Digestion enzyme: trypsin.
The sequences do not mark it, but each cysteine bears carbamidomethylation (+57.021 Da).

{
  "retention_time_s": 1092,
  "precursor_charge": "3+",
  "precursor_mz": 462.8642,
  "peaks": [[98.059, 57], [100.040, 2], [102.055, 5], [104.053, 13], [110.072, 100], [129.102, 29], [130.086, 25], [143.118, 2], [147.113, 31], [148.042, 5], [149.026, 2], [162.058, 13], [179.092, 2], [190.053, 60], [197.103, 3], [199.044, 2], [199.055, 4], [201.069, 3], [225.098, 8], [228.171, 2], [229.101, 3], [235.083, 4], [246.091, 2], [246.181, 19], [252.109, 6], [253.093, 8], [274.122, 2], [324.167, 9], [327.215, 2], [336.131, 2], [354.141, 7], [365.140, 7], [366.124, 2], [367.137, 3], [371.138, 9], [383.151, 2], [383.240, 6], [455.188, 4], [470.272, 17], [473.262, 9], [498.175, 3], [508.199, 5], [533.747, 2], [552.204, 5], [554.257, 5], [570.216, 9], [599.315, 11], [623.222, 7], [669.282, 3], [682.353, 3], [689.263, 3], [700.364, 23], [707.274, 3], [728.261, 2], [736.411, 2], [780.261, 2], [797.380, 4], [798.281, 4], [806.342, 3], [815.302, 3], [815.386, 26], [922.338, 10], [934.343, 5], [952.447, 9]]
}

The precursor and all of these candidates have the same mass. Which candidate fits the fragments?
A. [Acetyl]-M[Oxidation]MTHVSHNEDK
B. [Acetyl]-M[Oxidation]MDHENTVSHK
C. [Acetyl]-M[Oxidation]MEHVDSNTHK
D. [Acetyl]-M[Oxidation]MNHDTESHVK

D, peptide [Acetyl]-M[Oxidation]MNHDTESHVK.

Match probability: 0.90
Other possibilities: [Acetyl]-MM[Oxidation]NHDTESHVK (0.05)
Marked peaks for the leading candidate:
  110.072 Imm-H
  190.053 b1
  147.113 y1
  129.102 y1-H2O
  815.386 y7
  130.086 y1-NH3
  700.364 y6
  246.181 y2
  470.272 y4
  104.053 Imm-M
  162.058 a1
  599.315 y5
  371.138 b3-CH4SO
  952.447 y8
  324.167 int(SHV)
  253.093 int(HD)
  225.098 int(SH)
  623.222 b5-CH4SO
  354.141 int(HDT)
  383.240 y3
  252.109 int(NH)
  508.199 b4-CH4SO
  102.055 Imm-E
  455.188 int(TESH)
  797.380 y7-H2O
  498.175 int(MNHD)
  367.137 int(NHD)
  682.353 y6-H2O
  197.103 int(SH-CO)
  228.171 y2-H2O
  383.151 int(MNH)
  336.131 int(HDT-H2O)
  246.091 int(MN)
  533.747 y9^2